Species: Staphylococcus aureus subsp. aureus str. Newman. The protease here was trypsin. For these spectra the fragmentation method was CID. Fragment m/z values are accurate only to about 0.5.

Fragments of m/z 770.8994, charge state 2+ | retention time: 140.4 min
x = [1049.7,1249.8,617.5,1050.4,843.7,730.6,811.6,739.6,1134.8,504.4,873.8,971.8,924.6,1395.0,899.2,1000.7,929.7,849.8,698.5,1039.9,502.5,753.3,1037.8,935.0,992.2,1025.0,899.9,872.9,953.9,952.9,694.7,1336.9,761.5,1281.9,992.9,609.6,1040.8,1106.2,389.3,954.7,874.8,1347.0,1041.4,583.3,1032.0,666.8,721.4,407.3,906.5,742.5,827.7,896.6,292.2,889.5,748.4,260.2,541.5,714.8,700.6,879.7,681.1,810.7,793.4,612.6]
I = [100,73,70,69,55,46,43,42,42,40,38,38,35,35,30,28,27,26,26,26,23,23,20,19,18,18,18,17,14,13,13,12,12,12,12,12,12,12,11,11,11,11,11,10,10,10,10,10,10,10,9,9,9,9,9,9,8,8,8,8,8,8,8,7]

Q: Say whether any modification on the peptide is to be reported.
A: Yes. Modification list: carbamidomethylation on the N-terminus.

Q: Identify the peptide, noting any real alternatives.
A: (+57.02)-FSDYQLILDELK, fairly high, 85%

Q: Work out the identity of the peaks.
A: [(260.2, "y2"), (292.2, "b2"), (389.3, "b3-H2O"), (407.3, "b3"), (504.4, "y4"), (617.5, "y5"), (698.5, "b5"), (730.6, "y6"), (793.4, "b6-H2O"), (811.6, "b6"), (843.7, "y7"), (896.6, "a7"), (906.5, "b7-H2O"), (924.6, "b7"), (971.8, "y8"), (1037.8, "b8"), (1134.8, "y9"), (1249.8, "y10"), (1281.9, "b10"), (1336.9, "y11"), (1395.0, "b11")]